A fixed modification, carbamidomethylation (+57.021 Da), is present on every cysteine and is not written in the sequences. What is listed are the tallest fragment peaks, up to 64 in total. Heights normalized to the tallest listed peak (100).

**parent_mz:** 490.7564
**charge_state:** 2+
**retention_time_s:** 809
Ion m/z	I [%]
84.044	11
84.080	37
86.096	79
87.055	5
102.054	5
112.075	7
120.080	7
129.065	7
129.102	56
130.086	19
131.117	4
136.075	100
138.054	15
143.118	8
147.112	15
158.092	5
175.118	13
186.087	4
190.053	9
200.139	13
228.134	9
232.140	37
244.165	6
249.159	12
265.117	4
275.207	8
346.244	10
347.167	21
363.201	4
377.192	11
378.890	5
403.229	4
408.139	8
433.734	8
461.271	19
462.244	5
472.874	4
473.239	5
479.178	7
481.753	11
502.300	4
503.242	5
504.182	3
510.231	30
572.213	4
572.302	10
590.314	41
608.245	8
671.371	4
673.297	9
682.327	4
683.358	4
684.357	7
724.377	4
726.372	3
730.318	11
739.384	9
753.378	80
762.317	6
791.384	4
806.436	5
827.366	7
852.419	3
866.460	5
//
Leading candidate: GGLYEDAKK
Posterior probability: 0.99
PTMs: none; Elemental formula: C43H69N11O15; Calculated monoisotopic mass: 979.4975 Da; Precursor mass error: +0.8 ppm; Explained intensity: 65%; Precursor neutral mass: 979.498 Da; Residues the ladder does not order: none
Ion assignments: 147.112 is y1 | 275.207 is y2 | 346.244 is y3 | 461.271 is y4 | 590.314 is y5 | 753.378 is y6 | 377.192 is y6++ | 866.460 is y7 | 433.734 is y7++ | 462.244 is y8++ | 228.134 is b3 | 129.102 is y1-H2O | 130.086 is y1-NH3 | 572.302 is y5-H2O | 87.055 is a2 | 200.139 is a3 | 481.753 is prec-H2O++ | 408.139 is int(YED) | 479.178 is int(YEDA) | 84.044 is immonium E-H2O | 84.080 is immonium K-NH3 | 86.096 is immonium L/I | 102.054 is immonium E | 136.075 is immonium Y

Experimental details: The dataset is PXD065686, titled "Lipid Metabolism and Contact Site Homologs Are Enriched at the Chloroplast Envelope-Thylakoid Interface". Sampled organism(s): Lathyrus oleraceus. Protein cleavage by trypsin. The peptides were measured on Orbitrap Eclipse.